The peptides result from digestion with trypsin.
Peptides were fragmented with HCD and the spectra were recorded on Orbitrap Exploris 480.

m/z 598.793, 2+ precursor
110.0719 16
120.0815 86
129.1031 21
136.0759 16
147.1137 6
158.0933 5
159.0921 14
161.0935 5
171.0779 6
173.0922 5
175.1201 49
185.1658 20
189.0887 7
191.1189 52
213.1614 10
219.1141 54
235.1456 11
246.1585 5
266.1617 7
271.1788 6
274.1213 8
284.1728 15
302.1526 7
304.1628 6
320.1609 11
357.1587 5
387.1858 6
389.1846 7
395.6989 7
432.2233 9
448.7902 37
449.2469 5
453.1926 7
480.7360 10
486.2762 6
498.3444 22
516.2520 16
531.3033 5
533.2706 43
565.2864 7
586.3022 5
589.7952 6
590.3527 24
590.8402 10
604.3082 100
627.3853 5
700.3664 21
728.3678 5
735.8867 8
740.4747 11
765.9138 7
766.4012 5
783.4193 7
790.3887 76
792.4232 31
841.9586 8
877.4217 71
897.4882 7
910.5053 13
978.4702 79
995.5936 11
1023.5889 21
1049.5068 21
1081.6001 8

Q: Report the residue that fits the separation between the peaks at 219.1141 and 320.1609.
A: Gap 101.0468: threonine (T), residue mass 101.0477.

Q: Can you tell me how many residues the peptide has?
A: 10 residues.

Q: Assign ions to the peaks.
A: 175.1201 [y1], 304.1628 [y2], 432.2233 [y3], 533.2706 [y4], 604.3082 [y5], 790.3887 [y6], 395.6989 [y6++], 877.4217 [y7], 978.4702 [y8], 1049.5068 [y9], 219.1141 [b2], 320.1609 [b3], 158.0933 [y1-NH3], 586.3022 [y5-H2O], 387.1858 [y6-NH3++], 480.7360 [y8-H2O++], 516.2520 [y9-H2O++], 302.1526 [b3-H2O], 389.1846 [b4-H2O], 191.1189 [a2], 161.0935 [TS-CO internal], 171.0779 [TS-H2O internal], 173.0922 [AT internal], 189.0887 [TS internal], 274.1213 [SW internal], 120.0815 [immonium F], 159.0921 [immonium W]

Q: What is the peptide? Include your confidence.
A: FATSWATQER
How sure: 99%

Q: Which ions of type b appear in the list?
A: b2 and b3.

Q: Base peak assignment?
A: m/z 604.3082 is assigned as y5, that is, the last 5 residues (ATQER), charge 1+.